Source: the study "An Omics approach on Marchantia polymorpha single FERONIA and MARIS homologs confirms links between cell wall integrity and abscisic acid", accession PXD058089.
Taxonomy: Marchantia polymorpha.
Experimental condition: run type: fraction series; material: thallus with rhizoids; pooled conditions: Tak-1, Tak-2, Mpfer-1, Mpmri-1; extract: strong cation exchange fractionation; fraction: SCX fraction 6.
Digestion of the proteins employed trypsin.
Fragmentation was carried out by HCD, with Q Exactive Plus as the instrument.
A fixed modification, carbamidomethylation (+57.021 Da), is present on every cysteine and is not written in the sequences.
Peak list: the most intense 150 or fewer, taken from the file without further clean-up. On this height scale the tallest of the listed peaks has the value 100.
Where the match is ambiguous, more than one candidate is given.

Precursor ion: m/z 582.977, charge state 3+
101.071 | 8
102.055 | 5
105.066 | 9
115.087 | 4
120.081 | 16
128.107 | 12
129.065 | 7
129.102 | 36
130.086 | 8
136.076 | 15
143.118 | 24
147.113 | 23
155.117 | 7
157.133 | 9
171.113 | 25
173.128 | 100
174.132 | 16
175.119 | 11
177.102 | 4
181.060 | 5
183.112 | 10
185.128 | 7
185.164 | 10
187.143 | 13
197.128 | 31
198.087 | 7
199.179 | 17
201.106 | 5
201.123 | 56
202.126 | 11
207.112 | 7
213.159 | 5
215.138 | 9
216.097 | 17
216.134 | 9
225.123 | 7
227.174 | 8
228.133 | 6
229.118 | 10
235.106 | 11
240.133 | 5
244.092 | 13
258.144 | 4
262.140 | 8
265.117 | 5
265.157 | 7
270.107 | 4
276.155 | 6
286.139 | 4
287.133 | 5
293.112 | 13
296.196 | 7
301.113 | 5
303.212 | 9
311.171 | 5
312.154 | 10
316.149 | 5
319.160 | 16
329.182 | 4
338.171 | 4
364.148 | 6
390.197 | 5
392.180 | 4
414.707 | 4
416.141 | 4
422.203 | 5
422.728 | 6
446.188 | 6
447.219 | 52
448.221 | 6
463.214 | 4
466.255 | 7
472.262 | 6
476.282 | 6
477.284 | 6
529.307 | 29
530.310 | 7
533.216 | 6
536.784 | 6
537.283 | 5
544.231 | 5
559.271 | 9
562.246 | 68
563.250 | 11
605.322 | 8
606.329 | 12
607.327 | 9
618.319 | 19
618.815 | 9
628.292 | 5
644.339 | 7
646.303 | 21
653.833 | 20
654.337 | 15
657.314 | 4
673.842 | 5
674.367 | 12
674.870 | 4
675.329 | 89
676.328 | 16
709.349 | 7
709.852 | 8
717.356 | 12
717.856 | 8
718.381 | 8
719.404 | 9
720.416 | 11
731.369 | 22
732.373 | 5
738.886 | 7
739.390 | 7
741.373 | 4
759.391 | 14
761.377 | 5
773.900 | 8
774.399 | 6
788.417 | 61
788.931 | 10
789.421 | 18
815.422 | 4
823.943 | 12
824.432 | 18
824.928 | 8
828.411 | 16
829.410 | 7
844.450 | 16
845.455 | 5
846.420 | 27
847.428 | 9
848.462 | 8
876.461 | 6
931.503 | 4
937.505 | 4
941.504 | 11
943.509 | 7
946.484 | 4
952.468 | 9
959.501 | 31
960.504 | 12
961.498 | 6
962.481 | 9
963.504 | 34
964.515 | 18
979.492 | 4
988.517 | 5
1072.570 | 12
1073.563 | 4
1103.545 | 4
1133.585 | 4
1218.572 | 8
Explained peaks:
y1 +K 147.113
y2 +D 262.140
y3 +G 319.160
y4 +A 390.197
y5 +G 447.219
y6 +D 562.246
y7 +L 675.329
y7^2+ 338.171
y8 +I 788.417
y10 +SI 988.517
y11 +D 1103.545
y12 +D 1218.572
y13^2+ +K 673.842
y14^2+ +S 717.356
y15^2+ +I 773.900
y16^2+ +T 824.432
b2 +VT 201.123
b7 759.391
b8 +S 846.420
b9 +I 959.501
y1-18 129.102
y1-17 130.086
y6-18 544.231
y7-18 657.314
y16-18^2+ 815.422
b2-18 183.112
b3-18 296.196
b7-18 741.373
b8-18 828.411
b8-18^2+ 414.707
a2 173.128
a9 931.503
int(GA-28) 101.071
int(GA) 129.065
int(TI-28) 187.143
int(TI-18) 197.128
int(II-28) 199.179
int(TI) 215.138
int(SK) 216.134
int(II) 227.174
int(LD) 229.118
int(DGA) 244.092
int(LDG) 286.139
int(DGAG) 301.113
int(DSI) 316.149
int(SKDD) 446.188
a2 M+1 174.132
b2 M+1 202.126
y5 M+1 448.221
y6 M+1 563.250
y7 M+1 676.328
y14^2+ M+1 717.856
y15^2+ M+1 774.399
y8 M+1 789.421
y16^2+ M+1 824.928
b8-18 M+1 829.410
b8 M+1 847.428
b9 M+1 960.504
Suggested sequence: VTISKDDSIILDGAGDK (firm, 99%)
Mods: none; Intensity explained: 54%; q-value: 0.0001; Stretches of unproven order: none